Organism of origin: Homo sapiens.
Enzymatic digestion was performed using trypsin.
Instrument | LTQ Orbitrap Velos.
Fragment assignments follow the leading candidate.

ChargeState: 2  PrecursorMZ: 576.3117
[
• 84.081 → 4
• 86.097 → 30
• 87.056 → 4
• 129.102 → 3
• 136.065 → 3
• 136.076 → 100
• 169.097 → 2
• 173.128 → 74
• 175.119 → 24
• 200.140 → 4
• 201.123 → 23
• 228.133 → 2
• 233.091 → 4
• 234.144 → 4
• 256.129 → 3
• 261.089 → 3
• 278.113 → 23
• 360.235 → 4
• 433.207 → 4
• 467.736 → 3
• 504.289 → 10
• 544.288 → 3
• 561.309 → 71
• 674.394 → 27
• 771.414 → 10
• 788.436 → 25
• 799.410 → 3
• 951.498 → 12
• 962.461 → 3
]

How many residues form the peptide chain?
Number of residues: 10.

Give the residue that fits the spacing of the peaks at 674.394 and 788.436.
The interval measures 114.042 and matches asparagine (N), residue mass 114.043.

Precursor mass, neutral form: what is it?
By the relation M = (m/z − 1.00728) × 2, M is 1150.609 Da.

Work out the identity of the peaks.
y1: 175.119
y2: 360.235
y4: 504.289
y5: 561.309
y6: 674.394
y7: 788.436
y8: 951.498
b2: 201.123
y5-NH3: 544.288
y7-NH3: 771.414
y8-NH3^2+: 467.736
a2: 173.128
int(NL-CO): 200.140
int(NL): 228.133
int(YN): 278.113
Imm-L/I: 86.097
Imm-N: 87.056
Imm-Y: 136.076

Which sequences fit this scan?
SLYNLGGSK(cam)R (0.90)

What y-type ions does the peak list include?
y1, y2, y4, y5, y6, y7 and y8.